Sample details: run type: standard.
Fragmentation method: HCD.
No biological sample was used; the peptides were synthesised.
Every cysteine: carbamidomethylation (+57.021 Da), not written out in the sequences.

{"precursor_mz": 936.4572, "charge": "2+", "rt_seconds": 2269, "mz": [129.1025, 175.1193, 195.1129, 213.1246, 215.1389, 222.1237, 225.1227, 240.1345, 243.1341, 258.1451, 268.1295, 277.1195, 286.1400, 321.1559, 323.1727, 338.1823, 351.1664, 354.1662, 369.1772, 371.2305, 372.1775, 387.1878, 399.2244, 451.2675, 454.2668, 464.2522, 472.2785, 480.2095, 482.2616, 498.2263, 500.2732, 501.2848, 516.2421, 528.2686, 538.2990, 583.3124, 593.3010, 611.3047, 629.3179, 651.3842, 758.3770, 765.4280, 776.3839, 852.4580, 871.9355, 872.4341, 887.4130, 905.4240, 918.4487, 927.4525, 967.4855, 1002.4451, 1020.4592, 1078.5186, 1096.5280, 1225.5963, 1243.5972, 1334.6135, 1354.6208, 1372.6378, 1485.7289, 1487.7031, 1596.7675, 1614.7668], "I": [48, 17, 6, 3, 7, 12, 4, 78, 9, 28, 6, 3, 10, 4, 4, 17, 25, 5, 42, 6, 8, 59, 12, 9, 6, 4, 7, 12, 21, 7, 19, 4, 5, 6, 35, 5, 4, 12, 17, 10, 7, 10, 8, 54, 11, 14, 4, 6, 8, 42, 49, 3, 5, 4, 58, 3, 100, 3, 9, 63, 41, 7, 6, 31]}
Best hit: EKELEFEDSNISLYR - 0.99
Modified residues: none
Backbone bonds with an ion: 14 of 14
Neutral mass: 1870.900 Da
Order taken from the database: none
Matched peaks: 1243.5972: y10, 240.1345: b2-H2O, 1372.6378: y11, 387.1878: b3, 1096.5280: y9, 852.4580: y7, 967.4855: y8, 369.1772: b3-H2O, 927.4525: precursor-H2O++, 1485.7289: y12, 538.2990: y4, 1614.7668: y13, 258.1451: b2, 482.2616: b4-H2O, 500.2732: b4, 629.3179: b5, 338.1823: y2, 175.1193: y1, 872.4341: y14++ 13C, 611.3047: b5-H2O, 871.9355: y14++, 651.3842: y5, 765.4280: y6, 243.1341: int EL, 451.2675: y3, 1354.6208: y11-H2O, 372.1775: int ELE, 776.3839: b6, 758.3770: b6-H2O, 215.1389: int EL-CO, 472.2785: a4, 371.2305: int KEL, 905.4240: b7, 1596.7675: y13-H2O, 354.1662: int ELE-H2O, 1020.4592: b8, 321.1559: y2-NH3, 1078.5186: y9-H2O, 887.4130: b7-H2O, 225.1227: int EL-H2O, 1334.6135: b11, 1002.4451: b8-H2O, 277.1195: int EF, 1225.5963: y10-H2O